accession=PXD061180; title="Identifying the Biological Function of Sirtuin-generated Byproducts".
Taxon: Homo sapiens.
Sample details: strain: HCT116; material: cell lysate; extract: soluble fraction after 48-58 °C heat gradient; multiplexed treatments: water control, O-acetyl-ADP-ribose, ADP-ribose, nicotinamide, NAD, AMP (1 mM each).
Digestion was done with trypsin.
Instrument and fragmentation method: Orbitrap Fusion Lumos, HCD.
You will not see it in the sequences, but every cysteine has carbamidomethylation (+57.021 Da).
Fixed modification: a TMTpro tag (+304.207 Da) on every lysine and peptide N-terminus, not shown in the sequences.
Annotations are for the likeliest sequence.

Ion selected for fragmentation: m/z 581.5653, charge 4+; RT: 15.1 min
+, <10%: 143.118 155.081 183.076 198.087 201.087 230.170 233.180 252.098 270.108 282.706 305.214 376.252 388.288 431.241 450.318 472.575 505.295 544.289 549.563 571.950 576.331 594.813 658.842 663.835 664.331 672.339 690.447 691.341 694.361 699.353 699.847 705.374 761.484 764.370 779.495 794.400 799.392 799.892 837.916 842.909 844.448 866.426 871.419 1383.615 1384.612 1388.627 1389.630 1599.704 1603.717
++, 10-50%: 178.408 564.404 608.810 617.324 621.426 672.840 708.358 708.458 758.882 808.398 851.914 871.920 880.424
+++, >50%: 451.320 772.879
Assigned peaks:
m/z 451.320: y1
m/z 772.879: b11++
m/z 672.840: b9++
m/z 708.358: b10++
m/z 621.426: y3
m/z 880.424: b14++
m/z 608.810: b8++
m/z 564.404: y2
m/z 808.398: b12++
m/z 708.458: y4
m/z 871.920: b14-H2O++ iso1
m/z 851.914: b13++
m/z 871.419: b14-H2O++
m/z 544.289: b7++
m/z 779.495: y5
m/z 282.706: y2++
m/z 431.241: b5++
m/z 699.847: b10-NH3++
m/z 201.087: int EA
m/z 505.295: b2
m/z 842.909: b13-H2O++
m/z 305.214: tag ion
m/z 764.370: b11-NH3++
m/z 664.331: b9-NH3++
m/z 183.076: int EA-H2O
m/z 376.252: b1
m/z 844.448: b5-NH3
m/z 705.374: b4
m/z 576.331: b3
m/z 799.892: b12-NH3++
m/z 690.447: y4-H2O
m/z 699.353: b10-H2O++
m/z 761.484: y5-H2O
m/z 663.835: b9-H2O++
m/z 799.392: b12-H2O++
Top candidate: AEAERPEEQAEASGLK
Est. probability: 0.99
PTMs: only the fixed ones | Molecular formula: C86[13C]14H165N23[15N]4O35 | Calculated mass: 2322.2312 Da | Mass error: +0.4 ppm | Matched intensity: 82% | Cleavages seen: 14 of 15 | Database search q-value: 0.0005 | Protein: A-kinase anchor protein 12 (AKAP12, Q02952) | Protein's organism: Homo sapiens